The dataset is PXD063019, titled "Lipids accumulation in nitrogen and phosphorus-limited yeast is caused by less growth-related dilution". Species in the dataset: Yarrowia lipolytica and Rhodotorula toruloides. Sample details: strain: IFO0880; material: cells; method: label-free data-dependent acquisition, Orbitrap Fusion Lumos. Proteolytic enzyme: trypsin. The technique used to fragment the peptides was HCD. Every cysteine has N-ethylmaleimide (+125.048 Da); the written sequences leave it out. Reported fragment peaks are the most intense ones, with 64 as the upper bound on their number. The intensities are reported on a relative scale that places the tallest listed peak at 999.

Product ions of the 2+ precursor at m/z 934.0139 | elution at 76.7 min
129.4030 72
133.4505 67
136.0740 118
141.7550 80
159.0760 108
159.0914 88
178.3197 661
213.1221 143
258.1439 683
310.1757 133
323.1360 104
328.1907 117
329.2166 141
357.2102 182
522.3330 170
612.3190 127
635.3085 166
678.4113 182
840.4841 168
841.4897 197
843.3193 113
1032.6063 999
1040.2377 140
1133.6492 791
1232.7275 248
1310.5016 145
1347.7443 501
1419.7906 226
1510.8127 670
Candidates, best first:
- TGVVYN(deam)VTPSAVGVIVYK (0.99)
Modifications: deamidation on N6 | Calculated mass: 1866.0139 Da | Matched intensity: 68% | Bond coverage: 10 of 17 | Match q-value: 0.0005 | Source protein: RHTO0S19e02322g1_1 (FGENESH: predicted gene_13.216, A0A061BL35) | Neutral mass: 1866.013 Da
Peak labels:
y2 310.1757
y4 522.3330
y6 678.4113
y10 1032.6063
y11 1133.6492
y12 1232.7275
y13 1347.7443
y14 1510.8127
b2 159.0760
b3 258.1439
b4 357.2102
b6 635.3085
a4 329.2166
imm. Y 136.0740